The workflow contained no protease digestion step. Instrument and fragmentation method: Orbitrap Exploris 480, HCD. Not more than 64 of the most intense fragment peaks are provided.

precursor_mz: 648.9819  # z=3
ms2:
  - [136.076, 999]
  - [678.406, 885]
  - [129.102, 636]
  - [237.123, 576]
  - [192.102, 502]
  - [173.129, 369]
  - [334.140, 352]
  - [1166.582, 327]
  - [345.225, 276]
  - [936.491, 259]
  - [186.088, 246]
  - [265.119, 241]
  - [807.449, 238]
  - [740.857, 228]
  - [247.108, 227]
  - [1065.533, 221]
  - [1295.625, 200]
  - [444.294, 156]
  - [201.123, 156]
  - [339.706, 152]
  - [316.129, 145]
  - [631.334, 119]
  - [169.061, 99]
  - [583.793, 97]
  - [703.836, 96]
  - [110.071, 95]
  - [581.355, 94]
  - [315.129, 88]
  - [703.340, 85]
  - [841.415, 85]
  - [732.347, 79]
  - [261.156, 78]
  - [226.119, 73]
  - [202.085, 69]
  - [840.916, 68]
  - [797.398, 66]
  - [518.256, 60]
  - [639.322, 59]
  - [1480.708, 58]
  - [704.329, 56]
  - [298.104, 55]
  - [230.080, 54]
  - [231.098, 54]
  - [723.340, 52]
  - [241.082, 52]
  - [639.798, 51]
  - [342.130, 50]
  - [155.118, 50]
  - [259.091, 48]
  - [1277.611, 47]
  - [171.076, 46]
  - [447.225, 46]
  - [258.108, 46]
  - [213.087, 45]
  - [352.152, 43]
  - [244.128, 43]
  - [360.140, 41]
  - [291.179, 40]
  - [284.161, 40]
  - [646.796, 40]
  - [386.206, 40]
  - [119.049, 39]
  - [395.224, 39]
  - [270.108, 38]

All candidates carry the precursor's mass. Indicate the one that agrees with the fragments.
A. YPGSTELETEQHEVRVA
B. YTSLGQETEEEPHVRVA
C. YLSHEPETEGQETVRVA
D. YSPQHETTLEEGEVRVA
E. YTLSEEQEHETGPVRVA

YTSLGQETEEEPHVRVA, option B.

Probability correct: 99%
Labelled peaks:
* 345.225 = y3
* 444.294 = y4
* 581.355 = y5
* 291.179 = y5++
* 678.406 = y6
* 339.706 = y6++
* 807.449 = y7
* 936.491 = y8
* 1065.533 = y9
* 1166.582 = y10
* 583.793 = y10++
* 1295.625 = y11
* 1480.708 = y13
* 740.857 = y13++
* 797.398 = y14++
* 840.916 = y15++
* 265.119 = b2
* 352.152 = b3
* 395.224 = y7-H2O++
* 1277.611 = y11-H2O
* 639.798 = y11-NH3++
* 703.340 = y12-H2O++
* 703.836 = y12-NH3++
* 732.347 = y13-NH3++
* 247.108 = b2-H2O
* 334.140 = b3-H2O
* 447.225 = b4-H2O
* 237.123 = a2
* 173.129 = int SL-CO
* 186.088 = int GQ
* 201.123 = int SL
* 213.087 = int ET-H2O
* 231.098 = int ET
* 241.082 = int EE-H2O
* 258.108 = int QE
* 259.091 = int EE
* 315.129 = int GQE
* 342.130 = int ETE-H2O
* 360.140 = int ETE
* 386.206 = int SLGQ
* 110.071 = immonium H
* 136.076 = immonium Y
* 841.415 = y15++ isotope